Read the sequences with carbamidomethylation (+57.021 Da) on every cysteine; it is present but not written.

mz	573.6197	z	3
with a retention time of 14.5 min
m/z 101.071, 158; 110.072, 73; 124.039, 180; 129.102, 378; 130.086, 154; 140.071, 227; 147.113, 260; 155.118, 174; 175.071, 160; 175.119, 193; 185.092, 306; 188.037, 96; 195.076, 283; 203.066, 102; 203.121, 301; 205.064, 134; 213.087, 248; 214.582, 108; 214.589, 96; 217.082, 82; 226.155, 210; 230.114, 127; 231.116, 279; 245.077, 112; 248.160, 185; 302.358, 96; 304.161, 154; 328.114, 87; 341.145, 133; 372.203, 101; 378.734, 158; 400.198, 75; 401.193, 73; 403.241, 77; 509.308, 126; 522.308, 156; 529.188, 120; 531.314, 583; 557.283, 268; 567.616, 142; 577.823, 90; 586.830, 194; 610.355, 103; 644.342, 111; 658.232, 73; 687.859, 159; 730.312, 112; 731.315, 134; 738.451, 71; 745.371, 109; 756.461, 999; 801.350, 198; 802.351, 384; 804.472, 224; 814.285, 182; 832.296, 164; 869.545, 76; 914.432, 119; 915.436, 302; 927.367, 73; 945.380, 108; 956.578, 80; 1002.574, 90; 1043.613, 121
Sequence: QTDSDESSLPKPSVTK (0.99)
PTMs: none; Theoretical neutral mass: 1717.8370 Da; Mass error: +0.1 ppm; Matched intensity: 56%; Bonds covered: 11 of 15; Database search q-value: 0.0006; Precursor neutral mass: 1717.837 Da; Order taken from the database: Q1-T2, P10-K11, P12-V14
Ions assigned: y1 at 147.113, y2 at 248.160, y5 at 531.314, y7 at 756.461, y7++ at 378.734, y8 at 869.545, y9 at 956.578, y10 at 1043.613, y10++ at 522.308, y11++ at 586.830, y12++ at 644.342, y13++ at 687.859, y14++ at 745.371, b2 at 230.114, y1-H2O at 129.102, y1-NH3 at 130.086, y7-H2O at 738.451, y11-H2O++ at 577.823, b2-NH3 at 213.087, b3-NH3 at 328.114, b5-H2O at 529.188, b6-H2O at 658.232, b8-H2O at 832.296, b9-H2O at 945.380, a1 at 101.071, precursor-H2O+++ at 567.616, internal SS at 175.071, internal PS at 185.092, internal DS at 203.066, internal TD at 217.082, internal PK at 226.155, internal DE at 245.077, internal PKPSV at 509.308, internal PKPSVT at 610.355

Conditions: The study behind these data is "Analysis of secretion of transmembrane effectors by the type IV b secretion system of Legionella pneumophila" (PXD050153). Sample source (organism): Legionella pneumophila. Digestion was done with trypsin. MS2 spectra: HCD, acquired on Q Exactive.